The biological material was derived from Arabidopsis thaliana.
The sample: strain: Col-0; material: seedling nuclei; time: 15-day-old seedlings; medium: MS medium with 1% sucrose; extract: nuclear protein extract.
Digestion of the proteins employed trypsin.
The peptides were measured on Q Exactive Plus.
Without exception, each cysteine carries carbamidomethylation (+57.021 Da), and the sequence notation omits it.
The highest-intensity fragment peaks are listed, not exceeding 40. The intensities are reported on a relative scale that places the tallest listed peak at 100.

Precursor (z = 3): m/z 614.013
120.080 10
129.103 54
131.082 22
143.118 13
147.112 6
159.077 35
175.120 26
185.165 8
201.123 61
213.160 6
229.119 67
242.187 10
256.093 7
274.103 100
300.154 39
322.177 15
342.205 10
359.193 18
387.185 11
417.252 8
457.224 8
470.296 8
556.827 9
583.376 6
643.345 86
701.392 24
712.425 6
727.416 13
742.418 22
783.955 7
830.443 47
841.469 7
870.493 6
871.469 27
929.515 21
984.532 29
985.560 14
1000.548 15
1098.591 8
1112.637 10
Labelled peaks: 175.120 (y1 +R), 417.252 (y3 +NK), 643.345 (y5 +PE), 322.177 (y5^2+), 742.418 (y6 +V), 871.469 (y7 +E), 984.532 (y8 +L), 1112.637 (y9 +K), 556.827 (y9^2+), 727.416 (y12^2+ +VEI), 783.955 (y13^2+ +I), 841.469 (y14^2+ +D), 159.077 (b2 +TG), 274.103 (b3 +D), 387.185 (b4 +I), 1098.591 (b10), 256.093 (b3-H2O), 131.082 (a2), 359.193 (a4), 185.165 (int. IV-CO), 201.123 (int. DI-CO), 213.160 (int. IV), 229.119 (int. DI), 242.187 (int. IK), 457.224 (int. DIVE), 470.296 (int. VEIK)
Suggested sequence: TGDIVEIKLEVPENKR, probability 0.99
PTMs: none
Monoisotopic mass: 1839.0102 Da
Bond coverage: 10 of 15